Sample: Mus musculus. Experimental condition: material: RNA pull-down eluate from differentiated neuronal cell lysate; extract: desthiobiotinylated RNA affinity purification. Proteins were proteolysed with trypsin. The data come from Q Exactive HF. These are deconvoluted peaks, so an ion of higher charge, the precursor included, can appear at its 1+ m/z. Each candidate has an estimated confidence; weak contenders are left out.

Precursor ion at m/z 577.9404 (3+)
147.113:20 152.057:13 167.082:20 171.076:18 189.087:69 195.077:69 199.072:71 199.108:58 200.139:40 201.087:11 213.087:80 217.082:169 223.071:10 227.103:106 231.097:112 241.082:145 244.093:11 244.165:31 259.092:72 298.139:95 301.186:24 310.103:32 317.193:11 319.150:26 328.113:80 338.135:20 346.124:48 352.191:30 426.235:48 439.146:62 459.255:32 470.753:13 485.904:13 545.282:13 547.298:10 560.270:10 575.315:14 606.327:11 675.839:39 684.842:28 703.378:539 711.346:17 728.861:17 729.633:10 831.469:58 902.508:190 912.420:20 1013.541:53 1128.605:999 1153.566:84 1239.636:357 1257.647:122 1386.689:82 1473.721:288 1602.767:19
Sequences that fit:
1) EESEEPEAKPFSAGPK 99%
Modifications: none
Molecular formula: C75H114N18O29
Explained intensity: 86%
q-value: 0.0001
Protein: DNA-directed RNA polymerase III subunit RPC4 (Polr3d, Q91WD1)
Residues: 191-206
Organism: Mus musculus
Precursor neutral mass: 1730.799 Da
Fragment ions:
147.113,y1
189.087,internal ES-CO
199.072,internal ES-H2O
199.108,internal EP-CO
200.139,internal AK
201.087,internal EA
217.082,internal ES
227.103,internal EP
231.097,a2
241.082,b2-H2O
244.165,y2
259.092,b2
298.139,internal PEA
301.186,y3
328.113,b3-H2O
346.124,b3
352.191,y7^2+
426.235,internal PEAK
459.255,y5
606.327,y6
684.842,y13-H2O^2+
703.378,y7
831.469,y8
902.508,y9
1013.541,y10-H2O
1128.605,y11
1239.636,y12-H2O
1257.647,y12
1386.689,y13
1473.721,y14
1602.767,y15